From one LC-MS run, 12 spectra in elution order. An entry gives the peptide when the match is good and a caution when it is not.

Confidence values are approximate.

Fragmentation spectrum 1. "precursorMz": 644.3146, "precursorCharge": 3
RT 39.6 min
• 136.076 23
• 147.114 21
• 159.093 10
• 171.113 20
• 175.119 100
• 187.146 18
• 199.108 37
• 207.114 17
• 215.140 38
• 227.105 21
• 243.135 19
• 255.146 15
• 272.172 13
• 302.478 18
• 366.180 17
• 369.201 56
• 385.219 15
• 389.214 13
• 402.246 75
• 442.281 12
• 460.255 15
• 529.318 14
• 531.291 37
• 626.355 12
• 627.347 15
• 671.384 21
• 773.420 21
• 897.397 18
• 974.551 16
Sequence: LDHVSSEEM[Oxidation]LELAANGAK via the M+1 peak (prob. 90%)
Monoisotopic mass: 1928.9150 Da
Share of listed intensity explained: 22%
Backbone bonds with an ion: 7 of 17
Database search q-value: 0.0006
From protein: Aspartate kinase (NMQ05_13965, A0ACD4B3Z8)
Assigned peaks: y6 531.291; y1 147.114; y8 773.420; b8 897.397; b3 366.180; y7-17 627.347; y5 460.255; y4 389.214

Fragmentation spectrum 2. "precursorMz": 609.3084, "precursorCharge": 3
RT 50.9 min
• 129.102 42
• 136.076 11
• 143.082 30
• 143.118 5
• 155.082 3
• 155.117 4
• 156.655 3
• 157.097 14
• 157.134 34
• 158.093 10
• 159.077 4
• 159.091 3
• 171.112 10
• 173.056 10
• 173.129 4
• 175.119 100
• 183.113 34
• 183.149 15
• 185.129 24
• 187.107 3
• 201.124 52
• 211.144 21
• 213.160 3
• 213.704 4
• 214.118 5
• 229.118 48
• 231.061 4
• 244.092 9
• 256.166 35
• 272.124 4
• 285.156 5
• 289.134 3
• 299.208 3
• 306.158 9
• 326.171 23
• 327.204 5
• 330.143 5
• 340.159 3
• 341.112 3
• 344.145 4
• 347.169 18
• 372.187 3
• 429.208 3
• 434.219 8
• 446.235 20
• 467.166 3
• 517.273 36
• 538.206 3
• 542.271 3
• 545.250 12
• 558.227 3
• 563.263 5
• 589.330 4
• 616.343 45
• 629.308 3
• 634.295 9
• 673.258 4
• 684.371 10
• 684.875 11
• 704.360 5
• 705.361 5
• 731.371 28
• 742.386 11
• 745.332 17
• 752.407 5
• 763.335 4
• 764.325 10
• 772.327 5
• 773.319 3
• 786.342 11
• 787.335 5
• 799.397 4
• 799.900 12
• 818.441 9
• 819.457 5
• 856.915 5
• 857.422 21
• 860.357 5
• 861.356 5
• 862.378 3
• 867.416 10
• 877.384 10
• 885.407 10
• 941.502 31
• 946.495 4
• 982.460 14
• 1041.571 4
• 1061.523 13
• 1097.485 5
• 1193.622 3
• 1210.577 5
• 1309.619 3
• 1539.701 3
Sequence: IDDN[Deamidated]GNRVPLDVAVGDR (prob. 85%); or IDDNGN[Deamidated]RVPLDVAVGDR (prob. 5%)
Monoisotopic mass: 1824.8966 Da
Mass error: +3.7 ppm
Share of listed intensity explained: 56%
Backbone bonds with an ion: 13 of 16
Assigned peaks (first sequence): y1 175.119; a2 201.124; b2 229.118; y6 616.343; int VG-28 129.102; y5 517.273; y9 941.502; y7 731.371; int PLD 326.171; int PL 211.144; y4 446.235; y3 347.169; int PL-28 183.149; b9 982.460; int VG 157.097; y13^2 iso1 684.875; b7 786.342; b8 885.407; int VA 171.112; int N[Deamidated]G 173.056; y1-17 158.093; y13^2 684.371; int VA-28 143.118; int VAVG 327.204; y16^2 856.915; y3-17 330.143; b11 1210.577; b3 344.145; int VGD 272.124; y15^2 799.397; int DD 231.061; b12 1309.619; y4-17 429.208

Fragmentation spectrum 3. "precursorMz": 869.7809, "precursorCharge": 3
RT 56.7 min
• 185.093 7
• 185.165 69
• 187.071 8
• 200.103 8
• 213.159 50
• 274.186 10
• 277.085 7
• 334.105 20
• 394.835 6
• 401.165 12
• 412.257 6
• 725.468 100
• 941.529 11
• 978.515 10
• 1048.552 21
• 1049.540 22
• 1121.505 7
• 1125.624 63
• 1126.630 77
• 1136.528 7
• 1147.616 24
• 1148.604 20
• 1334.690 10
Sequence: VIAQIEGHEAVGEM[Oxidation]PSTDPQLIVR via the M+2 peak (prob. 90%)
Monoisotopic mass: 2604.3218 Da
Share of listed intensity explained: 86%
Backbone bonds with an ion: 8 of 23
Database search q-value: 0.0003
Assigned peaks: y6 725.468; y10 iso1 1126.630; a2 185.165; y10 1125.624; b2 213.159; b11 1147.616; b10 1048.552; int GEM[Oxidation] 334.105; int PSTD 401.165; y8 941.529; y2 274.186; int EG 187.071; int AQ 200.103; int PS 185.093; int EM[Oxidation] 277.085; b4 412.257

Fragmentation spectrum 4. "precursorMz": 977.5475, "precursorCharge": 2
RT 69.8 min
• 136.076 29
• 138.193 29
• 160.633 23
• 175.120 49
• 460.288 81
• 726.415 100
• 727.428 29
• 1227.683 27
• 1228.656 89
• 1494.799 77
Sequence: VRELLDQVSLPQDLATR via the M+1 peak (prob. 50%); or VRELLDQVSLPQ[Deamidated]DLATR (prob. 5%); or VRELLDQ[Deamidated]VSLPQDLATR (prob. 5%)
Assigned peaks (first sequence): b6 726.415; y4 460.288; y1 175.120; y11 1227.683

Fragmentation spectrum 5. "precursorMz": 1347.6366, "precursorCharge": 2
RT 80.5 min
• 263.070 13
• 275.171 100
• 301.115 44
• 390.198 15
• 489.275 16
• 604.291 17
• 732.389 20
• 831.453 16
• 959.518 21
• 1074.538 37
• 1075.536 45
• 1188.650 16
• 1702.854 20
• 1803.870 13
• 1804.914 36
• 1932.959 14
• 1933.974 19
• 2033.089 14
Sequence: NGEVDM[Oxidation]VETGSQELIDQVKDVDGAK via the M+2 peak (prob. 45%); or NGEVDM[Oxidation]VETGSQ[Deamidated]ELIDQVKDVDGAK via the M+1 peak (prob. 40%)
Assigned peaks (first sequence): y3 275.171; y10 iso1 1075.536; b3 301.115; y10 1074.538; y9 959.518; y7 732.389; y6 604.291; y5 489.275; y8 831.453; y4 390.198; int DM[Oxidation] 263.070

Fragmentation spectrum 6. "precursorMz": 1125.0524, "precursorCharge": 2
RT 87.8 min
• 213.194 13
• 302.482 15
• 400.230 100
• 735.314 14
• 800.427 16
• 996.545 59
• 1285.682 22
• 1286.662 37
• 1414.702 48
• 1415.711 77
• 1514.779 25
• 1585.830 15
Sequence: DWFGGTAVESTTPVGTEIPAGR via the M+1 peak (prob. 90%)
Monoisotopic mass: 2247.0808 Da
Share of listed intensity explained: 76%
Backbone bonds with an ion: 6 of 21
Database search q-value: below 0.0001
Assigned peaks: y4 400.230; y14 iso1 1415.711; y10 996.545; y14 1414.702; y13 1285.682; y8 800.427; b7 735.314

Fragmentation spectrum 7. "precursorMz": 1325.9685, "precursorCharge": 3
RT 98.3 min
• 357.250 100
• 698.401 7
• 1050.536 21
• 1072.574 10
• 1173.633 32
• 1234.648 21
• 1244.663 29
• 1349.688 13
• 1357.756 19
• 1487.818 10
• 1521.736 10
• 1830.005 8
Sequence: VAEPDRPVWAIDGDGC[Carbamidomethyl]FQMTNQELATC[Carbamidomethyl]TINNIPIK via the M+2 peak (prob. 60%); or VAEPDRPVWAIDGDGC[Carbamidomethyl]FQMTN[Deamidated]QELATC[Carbamidomethyl]TINNIPIK via the M+1 peak (prob. 20%)
Assigned peaks (first sequence): y3 357.250; y10 1173.633; y11 1244.663; b11 1234.648; b9 1050.536; y12 1357.756; b12 1349.688; y9 1072.574; b14 1521.736

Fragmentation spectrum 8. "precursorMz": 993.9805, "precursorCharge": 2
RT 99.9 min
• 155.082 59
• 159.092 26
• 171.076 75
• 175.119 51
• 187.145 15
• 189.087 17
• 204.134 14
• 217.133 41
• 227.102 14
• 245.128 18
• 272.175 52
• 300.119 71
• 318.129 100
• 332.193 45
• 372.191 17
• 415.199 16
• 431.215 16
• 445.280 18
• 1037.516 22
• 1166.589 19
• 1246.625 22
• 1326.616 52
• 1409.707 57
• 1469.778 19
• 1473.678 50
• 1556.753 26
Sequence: none found

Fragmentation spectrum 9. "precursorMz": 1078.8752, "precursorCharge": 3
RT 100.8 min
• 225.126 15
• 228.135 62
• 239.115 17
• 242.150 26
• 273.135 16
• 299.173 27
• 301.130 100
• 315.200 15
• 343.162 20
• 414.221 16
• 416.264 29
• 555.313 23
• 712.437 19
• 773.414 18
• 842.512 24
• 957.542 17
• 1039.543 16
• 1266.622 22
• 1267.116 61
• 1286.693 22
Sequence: GGILDVFPPTSEHPYRVEFFGDEIDQIR via the M+1 peak (prob. 60%)
Assigned peaks: b3 228.135; y21^2 iso1 1267.116; y3 416.264; b6 555.313; y21^2 1266.622; y6 773.414

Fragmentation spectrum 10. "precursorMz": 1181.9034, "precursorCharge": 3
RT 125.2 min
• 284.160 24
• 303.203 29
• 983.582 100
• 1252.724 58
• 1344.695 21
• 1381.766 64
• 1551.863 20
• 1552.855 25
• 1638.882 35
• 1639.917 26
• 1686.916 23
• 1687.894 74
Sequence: LTSASAWDAFYGGDFHEPWTYGVPELLIDGVK via the M+2 peak (prob. 60%)
Assigned peaks: y9 983.582; y3 303.203; b3-18 284.160; y15 1686.916

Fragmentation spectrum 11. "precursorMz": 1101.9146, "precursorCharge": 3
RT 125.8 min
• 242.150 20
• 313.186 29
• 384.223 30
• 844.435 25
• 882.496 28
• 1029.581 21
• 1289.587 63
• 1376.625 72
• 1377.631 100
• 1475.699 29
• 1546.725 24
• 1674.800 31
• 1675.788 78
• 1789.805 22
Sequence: AAAVAADKALFTTIAVLGAAVSGMDAAHEGFQVK via the M+2 peak (prob. 90%)
Monoisotopic mass: 3300.7176 Da
Share of listed intensity explained: 83%
Backbone bonds with an ion: 10 of 33
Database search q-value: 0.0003
Assigned peaks: y13 iso1 1377.631; y13 1376.625; y12 1289.587; y17 1674.800; b5 384.223; y14 1475.699; b4 313.186; b10 882.496; y7 844.435; y15 1546.725; b11 1029.581; int AAV 242.150

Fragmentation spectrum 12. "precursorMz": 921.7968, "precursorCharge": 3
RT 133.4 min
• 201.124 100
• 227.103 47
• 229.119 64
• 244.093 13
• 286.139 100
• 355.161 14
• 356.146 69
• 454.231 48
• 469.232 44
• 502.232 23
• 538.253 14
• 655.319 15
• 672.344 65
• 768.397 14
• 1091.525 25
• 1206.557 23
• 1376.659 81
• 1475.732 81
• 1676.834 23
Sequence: DLGFSVPEELSIVGIDGHELGEFFR via the M+1 peak (prob. 90%)
Monoisotopic mass: 2761.3599 Da
Share of listed intensity explained: 79%
Backbone bonds with an ion: 8 of 24
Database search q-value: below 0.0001
Assigned peaks: a2 201.124; b3 286.139; y12 1376.659; y13 1475.732; int PEE 356.146; b2 229.119; int PE 227.103; int PEEL 469.232; y9 1091.525; y10 1206.557; b5-18 502.232; y5 655.319; y6 768.397

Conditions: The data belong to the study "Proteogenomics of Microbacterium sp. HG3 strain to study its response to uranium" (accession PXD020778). This sample is of Microbacterium sp. origin. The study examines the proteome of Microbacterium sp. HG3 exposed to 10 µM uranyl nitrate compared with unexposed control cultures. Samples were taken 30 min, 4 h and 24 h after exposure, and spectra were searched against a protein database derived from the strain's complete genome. Proteolysis: trypsin. Run on Q Exactive HF.